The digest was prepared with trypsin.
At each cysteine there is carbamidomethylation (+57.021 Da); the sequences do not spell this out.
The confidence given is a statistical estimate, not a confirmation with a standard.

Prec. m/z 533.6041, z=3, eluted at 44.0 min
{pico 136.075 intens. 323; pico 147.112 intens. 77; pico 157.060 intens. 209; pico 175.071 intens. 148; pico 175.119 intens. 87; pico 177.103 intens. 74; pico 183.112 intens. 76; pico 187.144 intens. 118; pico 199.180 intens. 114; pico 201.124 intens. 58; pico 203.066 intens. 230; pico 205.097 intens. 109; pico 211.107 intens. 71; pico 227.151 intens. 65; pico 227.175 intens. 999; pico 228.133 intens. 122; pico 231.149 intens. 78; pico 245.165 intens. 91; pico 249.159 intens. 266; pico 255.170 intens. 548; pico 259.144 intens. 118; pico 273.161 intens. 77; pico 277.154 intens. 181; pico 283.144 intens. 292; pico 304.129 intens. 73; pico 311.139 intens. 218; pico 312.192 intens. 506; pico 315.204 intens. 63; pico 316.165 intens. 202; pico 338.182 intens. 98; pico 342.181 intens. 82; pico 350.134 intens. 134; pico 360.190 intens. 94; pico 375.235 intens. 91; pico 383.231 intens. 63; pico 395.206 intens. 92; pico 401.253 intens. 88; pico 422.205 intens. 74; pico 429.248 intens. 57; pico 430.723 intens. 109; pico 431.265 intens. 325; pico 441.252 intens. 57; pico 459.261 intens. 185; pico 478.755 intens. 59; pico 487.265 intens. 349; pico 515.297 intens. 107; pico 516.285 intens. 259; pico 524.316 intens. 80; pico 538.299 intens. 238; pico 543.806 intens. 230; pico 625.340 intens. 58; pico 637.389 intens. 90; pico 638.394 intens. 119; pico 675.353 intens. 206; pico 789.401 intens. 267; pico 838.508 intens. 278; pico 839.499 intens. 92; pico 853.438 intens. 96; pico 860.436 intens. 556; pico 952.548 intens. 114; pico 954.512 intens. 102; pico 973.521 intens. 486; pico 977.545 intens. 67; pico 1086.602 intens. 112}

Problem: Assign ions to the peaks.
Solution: y7+ (860.436), y8+ (973.521), y8++ (487.265), Y immonium (136.075), y6+ (789.401), y4+ (538.299), b2+ (203.066), y9++ (543.806), y5+ (675.353), a2+ (175.071), b3+ (350.134), y9+ (1086.602), y7++ (430.723), y5++ (338.182), y6++ (395.206), y3+ (375.235), y1+ (175.119), y7-NH3++ (422.205), y8-NH3++ (478.755), y10++ (625.340)

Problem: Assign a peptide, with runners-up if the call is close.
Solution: SDFYILANHYLSR [firm]